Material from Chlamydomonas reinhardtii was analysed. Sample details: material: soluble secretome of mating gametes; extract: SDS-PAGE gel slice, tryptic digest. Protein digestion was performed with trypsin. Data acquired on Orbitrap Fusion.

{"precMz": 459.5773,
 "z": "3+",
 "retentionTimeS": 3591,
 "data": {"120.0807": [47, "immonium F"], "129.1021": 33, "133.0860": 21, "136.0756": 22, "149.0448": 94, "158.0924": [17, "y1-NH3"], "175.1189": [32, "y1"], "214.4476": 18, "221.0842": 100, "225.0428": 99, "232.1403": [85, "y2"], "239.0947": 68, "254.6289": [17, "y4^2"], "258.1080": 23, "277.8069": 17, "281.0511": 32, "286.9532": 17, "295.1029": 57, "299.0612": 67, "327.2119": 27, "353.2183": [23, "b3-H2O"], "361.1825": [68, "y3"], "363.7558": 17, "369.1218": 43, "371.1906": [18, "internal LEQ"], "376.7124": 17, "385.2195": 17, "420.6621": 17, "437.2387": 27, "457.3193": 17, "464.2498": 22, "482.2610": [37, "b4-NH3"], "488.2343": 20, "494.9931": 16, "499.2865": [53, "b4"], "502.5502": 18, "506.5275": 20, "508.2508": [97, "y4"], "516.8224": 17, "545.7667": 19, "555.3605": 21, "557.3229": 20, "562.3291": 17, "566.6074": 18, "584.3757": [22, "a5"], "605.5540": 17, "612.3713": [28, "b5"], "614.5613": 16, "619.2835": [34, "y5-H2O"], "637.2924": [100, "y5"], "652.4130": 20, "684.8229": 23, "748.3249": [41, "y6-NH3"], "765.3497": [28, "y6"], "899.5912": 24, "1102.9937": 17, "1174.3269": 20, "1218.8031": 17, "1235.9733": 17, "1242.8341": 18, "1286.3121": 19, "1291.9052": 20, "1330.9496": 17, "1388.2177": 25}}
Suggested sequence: KLEQLQEFEGR
Assignment confidence: 99%
Elemental formula: C60H97N17O20
Theoretical neutral mass: 1375.7096 Da
Bond coverage: 7 of 10
Protein's organism: Chlamydomonas reinhardtii
Order not fixed by the main ion series: K1-Q4